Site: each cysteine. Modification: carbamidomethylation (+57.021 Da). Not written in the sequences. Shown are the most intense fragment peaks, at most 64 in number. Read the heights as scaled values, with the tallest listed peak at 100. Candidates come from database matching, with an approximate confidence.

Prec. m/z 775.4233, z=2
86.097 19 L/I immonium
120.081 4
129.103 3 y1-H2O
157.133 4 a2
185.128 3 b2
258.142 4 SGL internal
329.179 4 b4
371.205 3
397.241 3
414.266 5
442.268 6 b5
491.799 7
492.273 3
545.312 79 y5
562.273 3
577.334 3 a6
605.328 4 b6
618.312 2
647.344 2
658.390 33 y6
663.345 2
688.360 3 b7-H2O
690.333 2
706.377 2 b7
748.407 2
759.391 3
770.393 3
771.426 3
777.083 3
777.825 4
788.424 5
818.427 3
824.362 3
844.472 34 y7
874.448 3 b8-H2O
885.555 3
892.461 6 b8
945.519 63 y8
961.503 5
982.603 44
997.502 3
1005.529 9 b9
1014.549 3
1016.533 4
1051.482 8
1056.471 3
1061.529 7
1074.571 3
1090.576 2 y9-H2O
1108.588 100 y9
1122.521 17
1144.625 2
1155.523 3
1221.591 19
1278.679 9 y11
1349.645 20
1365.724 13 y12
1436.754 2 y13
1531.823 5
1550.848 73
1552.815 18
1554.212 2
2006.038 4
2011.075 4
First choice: LASGLYTWLPMGLK
Match probability: 0.99
Molecular formula: C74H116N16O18S | Theoretical neutral mass: 1548.8374 Da | Error: -3.5 ppm | Explained intensity: 56% | Bonds covered: 9 of 13 | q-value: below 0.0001 | Precursor neutral mass: 1548.832 Da | Order not fixed by the main ion series: P10-K14

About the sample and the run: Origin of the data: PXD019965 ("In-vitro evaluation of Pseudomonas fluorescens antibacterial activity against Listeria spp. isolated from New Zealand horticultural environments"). Organism of origin: Pseudomonas fluorescens. The sample: material: cells; medium: BHI broth; time: 24 h growth; extract: whole-cell lysate, tryptic digest. The digesting enzyme was trypsin. Source instrument: TripleTOF 6600.